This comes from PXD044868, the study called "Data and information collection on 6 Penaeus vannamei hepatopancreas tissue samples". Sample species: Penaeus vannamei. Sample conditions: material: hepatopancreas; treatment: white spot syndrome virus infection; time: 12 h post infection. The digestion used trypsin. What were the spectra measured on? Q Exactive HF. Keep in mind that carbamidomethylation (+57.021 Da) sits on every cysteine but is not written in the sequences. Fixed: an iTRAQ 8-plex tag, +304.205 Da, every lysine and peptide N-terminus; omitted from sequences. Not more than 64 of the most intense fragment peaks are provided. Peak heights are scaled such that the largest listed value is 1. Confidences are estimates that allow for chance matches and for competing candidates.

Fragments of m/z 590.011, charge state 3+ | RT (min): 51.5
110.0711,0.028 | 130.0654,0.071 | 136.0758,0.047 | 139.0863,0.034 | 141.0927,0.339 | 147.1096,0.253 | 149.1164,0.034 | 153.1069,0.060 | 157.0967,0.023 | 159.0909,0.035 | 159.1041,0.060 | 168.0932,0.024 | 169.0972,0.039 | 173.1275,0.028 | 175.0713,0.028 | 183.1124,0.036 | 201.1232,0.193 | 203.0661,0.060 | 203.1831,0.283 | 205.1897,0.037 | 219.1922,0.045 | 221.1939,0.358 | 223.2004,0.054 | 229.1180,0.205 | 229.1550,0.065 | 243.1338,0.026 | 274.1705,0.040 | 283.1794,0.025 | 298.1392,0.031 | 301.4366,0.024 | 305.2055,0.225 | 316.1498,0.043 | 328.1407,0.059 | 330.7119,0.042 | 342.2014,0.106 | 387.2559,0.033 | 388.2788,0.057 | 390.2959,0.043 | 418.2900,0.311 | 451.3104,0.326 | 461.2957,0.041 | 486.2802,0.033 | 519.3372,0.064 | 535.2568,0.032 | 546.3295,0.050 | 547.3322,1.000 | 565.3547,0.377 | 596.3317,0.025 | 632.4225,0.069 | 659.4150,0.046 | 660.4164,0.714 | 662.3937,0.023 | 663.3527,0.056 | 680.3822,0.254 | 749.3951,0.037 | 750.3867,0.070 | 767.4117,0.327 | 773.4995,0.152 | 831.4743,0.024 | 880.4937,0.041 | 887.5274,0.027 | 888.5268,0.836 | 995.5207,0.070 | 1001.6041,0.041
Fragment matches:
451.31: y1 +K
565.35: y2 +N
283.18: y2²⁺
680.38: y3 +D
767.41: y4 +S
880.49: y5 +L
995.52: y6 +D
418.29: b1 +L
547.33: b2 +E
660.42: b3 +I
773.50: b4 +L
888.53: b5 +D
1001.60: b6 +L
663.35: y3-NH3
749.40: y4-H2O
750.39: y4-NH3
390.30: a1
519.34: a2
632.42: a3
173.13: internal LS-CO
175.07: internal SD-CO
183.11: internal LS-H2O
201.12: internal LS
203.07: internal SD
229.12: internal LD
342.20: internal ILD
What it could be:
- LEILDLSDNK [very strong, 99%]
Chemical formula: C64[13C]14H134N18[15N]2O25 | Monoisotopic mass: 1767.0239 Da | Matched intensity: 66% | Bonds covered: 9 of 9 | Measured neutral mass: 1767.011 Da | Peptide ends: one end was not made by the enzyme